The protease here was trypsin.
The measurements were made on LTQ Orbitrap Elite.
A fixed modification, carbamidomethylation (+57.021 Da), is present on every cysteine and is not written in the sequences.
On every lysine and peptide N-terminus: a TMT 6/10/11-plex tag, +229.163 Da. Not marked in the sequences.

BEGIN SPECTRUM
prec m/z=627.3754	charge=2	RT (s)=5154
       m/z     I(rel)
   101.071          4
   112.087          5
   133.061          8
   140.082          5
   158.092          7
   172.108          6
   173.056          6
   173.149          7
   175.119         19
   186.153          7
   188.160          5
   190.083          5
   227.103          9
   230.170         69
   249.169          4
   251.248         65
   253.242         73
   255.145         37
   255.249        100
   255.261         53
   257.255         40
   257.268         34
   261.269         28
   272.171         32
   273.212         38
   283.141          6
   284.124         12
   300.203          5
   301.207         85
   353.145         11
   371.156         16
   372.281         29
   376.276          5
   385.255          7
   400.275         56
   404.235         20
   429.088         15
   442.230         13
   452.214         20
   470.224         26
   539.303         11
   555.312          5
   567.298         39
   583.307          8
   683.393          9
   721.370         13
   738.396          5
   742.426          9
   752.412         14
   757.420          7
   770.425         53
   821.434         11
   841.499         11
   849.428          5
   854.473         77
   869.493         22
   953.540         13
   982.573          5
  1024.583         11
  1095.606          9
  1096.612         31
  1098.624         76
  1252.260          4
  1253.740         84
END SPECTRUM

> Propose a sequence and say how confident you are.
AVPEGSVIPR
ID confidence: 99%

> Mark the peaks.
175.119	y1
272.171	y2
385.255	y3
757.420	y7
854.473	y8
953.540	y9
301.207	b1
400.275	b2
683.393	b5
770.425	b6
869.493	b7
982.573	b8
158.092	y1-17
255.145	y2-17
752.412	b6-18
273.212	a1
372.281	a2
742.426	a6
841.499	a7
1253.740	prec
284.124	internal-PEG
371.156	internal-PEGS
470.224	internal-PEGSV
583.307	internal-PEGSVI
112.087	imm(R-17)
230.170	whole tag

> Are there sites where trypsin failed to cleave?
No.

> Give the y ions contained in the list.
y1, y2, y3, y7, y8 and y9.

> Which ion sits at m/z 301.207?
The peak at m/z 301.207 belongs to b1, i.e. the first residue (A), charge 1+.